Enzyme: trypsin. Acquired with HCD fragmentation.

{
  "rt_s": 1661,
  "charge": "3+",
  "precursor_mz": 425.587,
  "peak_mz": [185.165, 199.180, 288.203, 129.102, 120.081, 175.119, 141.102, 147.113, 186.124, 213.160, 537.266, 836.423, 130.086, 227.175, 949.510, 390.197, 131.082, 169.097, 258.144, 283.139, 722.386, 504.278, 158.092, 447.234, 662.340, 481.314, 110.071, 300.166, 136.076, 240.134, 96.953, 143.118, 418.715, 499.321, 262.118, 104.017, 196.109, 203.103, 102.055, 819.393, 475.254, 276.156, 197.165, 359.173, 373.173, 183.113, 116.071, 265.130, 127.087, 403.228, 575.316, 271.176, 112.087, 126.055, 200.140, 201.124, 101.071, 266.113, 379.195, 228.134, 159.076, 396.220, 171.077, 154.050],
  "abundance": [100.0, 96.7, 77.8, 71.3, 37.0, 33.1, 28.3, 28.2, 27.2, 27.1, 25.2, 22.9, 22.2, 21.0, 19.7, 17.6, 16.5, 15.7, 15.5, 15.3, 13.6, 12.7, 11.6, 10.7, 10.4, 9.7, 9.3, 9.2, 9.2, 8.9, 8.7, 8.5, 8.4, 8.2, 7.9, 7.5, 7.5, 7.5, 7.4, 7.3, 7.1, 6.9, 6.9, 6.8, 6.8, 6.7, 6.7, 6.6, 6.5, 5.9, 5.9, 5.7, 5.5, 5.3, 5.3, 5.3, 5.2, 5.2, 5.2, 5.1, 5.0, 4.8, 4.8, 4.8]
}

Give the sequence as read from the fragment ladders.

With a charge of 3+, the precursor at m/z 425.587 amounts to 1273.739 Da as a neutral molecule.

For the y series, read from the C-terminus and start from water plus a proton (19.018):
y1 147.113: +128.095 = K
y2 276.156: +129.043 = E
y3 390.197: +114.041 = N
y4 537.266: +147.069 = F
y5 722.386: +185.120 = K(+57.02)
y6 836.423: +114.037 = N
y7 949.510: +113.087 = L/I
Subtracting the last y ion from MH+: 325.24 = an unassigned stretch

From these steps alone: [325.24]LNK[+57.0215]FNEK. L = Leu or Ile.

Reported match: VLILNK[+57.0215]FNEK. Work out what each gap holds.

325.24 Da is VLI, whose residues add up to 325.237.
Peptide mass: 1273.739 Da (calculated).

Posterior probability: 0.90
Fragment annotation: 147.113: y1 | 276.156: y2 | 390.197: y3 | 537.266: y4 | 722.386: y5 | 836.423: y6 | 418.715: y6^2 | 949.510: y7 | 475.254: y7^2 | 213.160: b2 | 129.102: y1-H2O | 130.086: y1-NH3 | 258.144: y2-H2O | 373.173: y3-NH3 | 819.393: y6-NH3 | 185.165: a2 | 447.234: NK[+57.0215]F internal | 102.055: E immonium | 120.081: F immonium